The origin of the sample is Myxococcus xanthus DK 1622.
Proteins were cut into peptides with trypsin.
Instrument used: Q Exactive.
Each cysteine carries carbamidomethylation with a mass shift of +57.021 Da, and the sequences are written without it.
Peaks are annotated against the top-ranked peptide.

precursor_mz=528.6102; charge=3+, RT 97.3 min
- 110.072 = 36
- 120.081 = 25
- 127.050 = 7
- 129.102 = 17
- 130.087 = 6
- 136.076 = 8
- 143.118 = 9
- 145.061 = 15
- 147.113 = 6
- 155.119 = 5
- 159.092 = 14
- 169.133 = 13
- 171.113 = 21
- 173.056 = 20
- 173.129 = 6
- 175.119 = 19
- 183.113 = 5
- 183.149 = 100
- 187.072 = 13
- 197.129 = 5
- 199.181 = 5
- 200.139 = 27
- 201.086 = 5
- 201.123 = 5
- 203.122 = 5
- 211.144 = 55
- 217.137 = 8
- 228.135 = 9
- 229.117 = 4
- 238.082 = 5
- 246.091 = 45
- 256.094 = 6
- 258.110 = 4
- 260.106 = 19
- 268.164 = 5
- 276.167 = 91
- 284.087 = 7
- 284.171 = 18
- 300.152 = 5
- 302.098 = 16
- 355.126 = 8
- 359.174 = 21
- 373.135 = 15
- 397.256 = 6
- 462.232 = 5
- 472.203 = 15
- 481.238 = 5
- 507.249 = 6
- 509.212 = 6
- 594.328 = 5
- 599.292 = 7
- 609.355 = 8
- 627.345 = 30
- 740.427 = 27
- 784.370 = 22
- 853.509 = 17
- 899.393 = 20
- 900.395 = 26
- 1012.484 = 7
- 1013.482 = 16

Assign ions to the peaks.
y1 = 147.11 | y2 = 284.17 | y3 = 397.26 | y5 = 627.35 | y6 = 740.43 | y7 = 853.51 | b2 = 173.06 | b3 = 302.10 | b4 = 373.14 | b5 = 472.20 | y1-H2O = 129.10 | y1-NH3 = 130.09 | b3-H2O = 284.09 | b4-H2O = 355.13 | a2 = 145.06 | internal GEA = 258.11 | internal EAV = 300.15 | internal VMQ = 359.17 | internal TELH = 481.24 | imm H = 110.07

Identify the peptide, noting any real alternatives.
1) N(deam)GEAVMQLLTELHK (prob. 98%)

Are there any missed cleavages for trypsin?
Zero.